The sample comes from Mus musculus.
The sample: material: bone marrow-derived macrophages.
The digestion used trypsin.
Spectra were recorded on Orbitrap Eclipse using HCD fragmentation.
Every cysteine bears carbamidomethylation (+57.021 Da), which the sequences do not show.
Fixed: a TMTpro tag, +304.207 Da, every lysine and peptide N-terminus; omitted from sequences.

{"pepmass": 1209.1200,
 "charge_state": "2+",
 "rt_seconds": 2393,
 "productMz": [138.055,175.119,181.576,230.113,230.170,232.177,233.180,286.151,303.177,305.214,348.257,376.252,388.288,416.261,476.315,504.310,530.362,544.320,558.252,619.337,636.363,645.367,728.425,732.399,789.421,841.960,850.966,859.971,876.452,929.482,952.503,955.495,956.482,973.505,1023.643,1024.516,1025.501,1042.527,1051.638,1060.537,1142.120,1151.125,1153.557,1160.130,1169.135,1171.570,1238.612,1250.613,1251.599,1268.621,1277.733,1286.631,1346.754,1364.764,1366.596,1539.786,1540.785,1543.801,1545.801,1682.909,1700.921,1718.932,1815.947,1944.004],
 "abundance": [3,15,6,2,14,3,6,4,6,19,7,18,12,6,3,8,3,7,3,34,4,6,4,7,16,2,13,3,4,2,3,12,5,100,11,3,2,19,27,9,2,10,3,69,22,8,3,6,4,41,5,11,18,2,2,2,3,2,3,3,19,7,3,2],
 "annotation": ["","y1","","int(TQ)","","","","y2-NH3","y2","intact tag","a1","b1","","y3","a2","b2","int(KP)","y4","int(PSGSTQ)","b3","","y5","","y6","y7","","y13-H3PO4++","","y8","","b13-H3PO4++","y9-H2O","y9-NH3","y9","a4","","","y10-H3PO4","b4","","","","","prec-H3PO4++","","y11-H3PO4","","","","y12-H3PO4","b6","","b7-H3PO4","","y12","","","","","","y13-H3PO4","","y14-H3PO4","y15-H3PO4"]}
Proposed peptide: AQDKPES(ph)PSGSTQIQR
Match confidence: firm
Elemental formula: C86[13C]14H168N25[15N]4O37P
Explained intensity: 77%
Bonds covered: 14 of 15
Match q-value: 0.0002
Protein match: Unconventional myosin-IXb (Myo9b, Q9QY06)
Position in protein: 1258-1273
Neutral mass: 2416.225 Da